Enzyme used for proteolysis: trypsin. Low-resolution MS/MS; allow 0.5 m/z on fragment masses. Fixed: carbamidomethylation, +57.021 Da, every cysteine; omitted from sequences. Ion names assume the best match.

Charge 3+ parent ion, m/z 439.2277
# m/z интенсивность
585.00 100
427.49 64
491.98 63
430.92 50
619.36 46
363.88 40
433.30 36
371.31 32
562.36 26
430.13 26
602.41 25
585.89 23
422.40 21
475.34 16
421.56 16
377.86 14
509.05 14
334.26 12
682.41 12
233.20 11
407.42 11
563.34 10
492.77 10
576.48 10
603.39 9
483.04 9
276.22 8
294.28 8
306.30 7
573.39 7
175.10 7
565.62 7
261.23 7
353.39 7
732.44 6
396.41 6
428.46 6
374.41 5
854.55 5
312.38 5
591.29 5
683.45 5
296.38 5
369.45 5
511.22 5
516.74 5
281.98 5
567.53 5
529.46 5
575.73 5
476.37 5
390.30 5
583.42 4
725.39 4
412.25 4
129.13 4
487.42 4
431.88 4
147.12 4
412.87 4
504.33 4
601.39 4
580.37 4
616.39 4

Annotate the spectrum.
147.12 y1 +K; 374.41 y3 +NI; 475.34 y4 +T; 562.36 y5 +S; 725.39 y6 +Y; 854.55 y7 +E; 427.49 y7(2+); 491.98 y8(2+) +K; 585.00 y9(2+) +W; 334.26 b2 +FW; 591.29 b4 +KE; 377.86 b5(2+) +Y; 421.56 b6(2+) +S; 129.13 y1-H2O; 483.04 y8-H2O(2+); 573.39 b4-H2O; 306.30 a2; 433.30 prec-H2O(3+); 476.37 y4 M+1; 563.34 y5 M+1

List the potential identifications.
FWKEYSTNIK [0.99]

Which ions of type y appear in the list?
y1, y3, y4, y5, y6, y7, y8 and y9.

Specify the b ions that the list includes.
b2, b4, b5 and b6.

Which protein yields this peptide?
Endoplasmin (CGI_10025730, K1QX26), residues 290 to 299 (not unique: other genes encoding it, 2).

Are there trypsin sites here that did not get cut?
1 missed, following K3.